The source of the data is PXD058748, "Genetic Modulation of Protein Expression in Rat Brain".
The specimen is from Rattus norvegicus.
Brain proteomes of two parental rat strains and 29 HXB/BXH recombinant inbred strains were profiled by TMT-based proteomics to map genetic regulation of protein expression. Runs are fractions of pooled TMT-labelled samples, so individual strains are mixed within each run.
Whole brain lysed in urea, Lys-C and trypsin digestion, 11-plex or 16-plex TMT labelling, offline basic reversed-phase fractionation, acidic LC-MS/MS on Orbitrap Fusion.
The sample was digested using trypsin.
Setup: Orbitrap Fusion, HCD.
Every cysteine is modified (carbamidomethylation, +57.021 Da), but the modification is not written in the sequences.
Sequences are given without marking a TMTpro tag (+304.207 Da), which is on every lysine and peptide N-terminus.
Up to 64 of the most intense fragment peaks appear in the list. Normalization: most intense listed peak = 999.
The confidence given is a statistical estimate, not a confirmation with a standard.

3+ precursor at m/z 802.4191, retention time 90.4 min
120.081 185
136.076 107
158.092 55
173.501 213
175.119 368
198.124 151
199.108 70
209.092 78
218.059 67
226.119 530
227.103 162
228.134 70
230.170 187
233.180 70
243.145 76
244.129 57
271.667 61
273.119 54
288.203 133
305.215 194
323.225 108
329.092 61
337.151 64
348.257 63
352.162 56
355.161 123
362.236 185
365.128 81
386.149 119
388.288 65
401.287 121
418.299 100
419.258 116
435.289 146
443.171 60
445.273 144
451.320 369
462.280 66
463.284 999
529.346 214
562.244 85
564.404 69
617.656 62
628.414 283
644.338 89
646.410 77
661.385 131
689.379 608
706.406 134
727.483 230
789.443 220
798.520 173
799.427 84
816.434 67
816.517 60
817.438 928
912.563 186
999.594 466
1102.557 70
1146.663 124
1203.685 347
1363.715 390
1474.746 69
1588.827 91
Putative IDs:
1. GTPEQPQCGFSNAVVQILR, 0.90
Theoretical neutral mass: 2404.2494 Da
Protein's organism: Rattus norvegicus
Order taken from the database: P3-E4, P6-Q7
Matched peaks:
immonium F 120.081
y1-NH3 158.092
y1 175.119
int. QP-CO 198.124
int. TP 199.108
int. PE-H2O 209.092
int. CG 218.059
int. QP 226.119
int. PE 227.103
int. VQ 228.134
int. SNA 273.119
y2 288.203
intact tag 305.215
int. PEQ-H2O 337.151
int. PEQ 355.161
b1 362.236
int. CGF 365.128
int. PQC 386.149
y3 401.287
a2 435.289
int. PQCG 443.171
b2-H2O 445.273
b2 463.284
y4 529.346
y5 628.414
a4 661.385
b4 689.379
y6 727.483
a5 789.443
y7 798.520
b5-H2O 799.427
b5 817.438
y8 912.563
y9 999.594
y10 1146.663
y11 1203.685
y12 1363.715
y13-NH3 1474.746
y14 1588.827